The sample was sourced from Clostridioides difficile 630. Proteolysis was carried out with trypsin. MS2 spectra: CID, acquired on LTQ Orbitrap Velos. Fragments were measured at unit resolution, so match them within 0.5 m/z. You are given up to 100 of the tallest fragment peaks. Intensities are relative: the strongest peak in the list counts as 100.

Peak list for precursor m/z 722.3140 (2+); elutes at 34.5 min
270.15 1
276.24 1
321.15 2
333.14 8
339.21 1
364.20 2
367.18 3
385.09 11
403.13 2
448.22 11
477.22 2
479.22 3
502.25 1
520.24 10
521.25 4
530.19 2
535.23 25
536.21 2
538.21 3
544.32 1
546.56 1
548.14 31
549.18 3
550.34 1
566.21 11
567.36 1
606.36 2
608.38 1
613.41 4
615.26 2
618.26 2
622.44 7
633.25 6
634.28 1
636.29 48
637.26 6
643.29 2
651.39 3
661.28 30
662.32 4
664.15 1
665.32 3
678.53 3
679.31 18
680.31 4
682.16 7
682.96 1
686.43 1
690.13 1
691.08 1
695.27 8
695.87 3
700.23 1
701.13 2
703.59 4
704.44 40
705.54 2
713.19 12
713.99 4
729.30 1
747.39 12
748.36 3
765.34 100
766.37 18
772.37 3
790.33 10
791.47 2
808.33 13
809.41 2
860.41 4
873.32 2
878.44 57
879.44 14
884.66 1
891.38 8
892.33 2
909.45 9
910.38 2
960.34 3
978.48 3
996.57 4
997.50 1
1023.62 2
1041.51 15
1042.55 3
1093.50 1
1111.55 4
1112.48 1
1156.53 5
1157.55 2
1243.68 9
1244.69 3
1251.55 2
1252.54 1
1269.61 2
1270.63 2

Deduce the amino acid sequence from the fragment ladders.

The neutral mass is 1442.613 Da for the 2+ precursor at m/z 722.3140.

y ions read from the C-terminal end; the starting point is water plus a proton (19.018):
y 333.14: +314.12 = a gap that could be K/Q + W
y 448.22: +115.08 = D
y 535.23: +87.01 = S
y 636.29: +101.06 = T
y 765.34: +129.05 = E
y 878.44: +113.10 = L/I
y 1041.51: +163.07 = Y
y 1156.53: +115.02 = D
y 1243.68: +87.15 = S
Mass difference, last y ion to MH+: 199.94 = a gap that could be A + E, or C + P, or L/I + S, or T + V

b series read N-terminus first; origin at a proton (1.007):
b 403.13: +402.12 = a gap that this step does not resolve
b 566.21: +163.08 = Y
b 679.31: +113.10 = L/I
b 808.33: +129.02 = E
b 909.45: +101.12 = T
b 1111.55: +202.10 = a gap that could be A + M, or C + V, or D + S, or T + T
The whole peptide (MH+ - H2O) lies 314.06 above the last b ion, matching a gap that could be K/Q + W

From these steps alone: {199.94}SDYLETSD{314.12}. L = Leu or Ile.

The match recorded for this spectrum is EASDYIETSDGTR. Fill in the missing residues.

199.94 Da is EA, whose residues add up to 200.080.
314.12 Da is GTR, whose residues add up to 314.170.
The peptide's calculated mass is 1442.616 Da.

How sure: 99%
Fragment ions: 333.14 y3 +GTR; 448.22 y4 +D; 535.23 y5 +S; 636.29 y6 +T; 765.34 y7 +E; 878.44 y8 +I; 1041.51 y9 +Y; 1156.53 y10 +D; 1243.68 y11 +S; 622.44 y11(2+); 403.13 b4; 566.21 b5 +Y; 679.31 b6 +I; 808.33 b7 +E; 909.45 b8 +T; 1111.55 b10 +SD; 618.26 y6-18; 747.39 y7-18; 860.41 y8-18; 385.09 b4-18; 548.14 b5-18; 661.28 b6-18; 790.33 b7-18; 891.38 b8-18; 978.48 b9-18; 538.21 a5; 713.19 parent-18(2+); 536.21 y5 M+1; 567.36 b5 M+1; 637.26 y6 M+1; 662.32 b6-18 M+1; 680.31 b6 M+1; 766.37 y7 M+1; 791.47 b7-18 M+1; 809.41 b7 M+1; 879.44 y8 M+1; 892.33 b8-18 M+1; 910.38 b8 M+1; 1042.55 y9 M+1; 1112.48 b10 M+1; 1157.55 y10 M+1; 1244.69 y11 M+1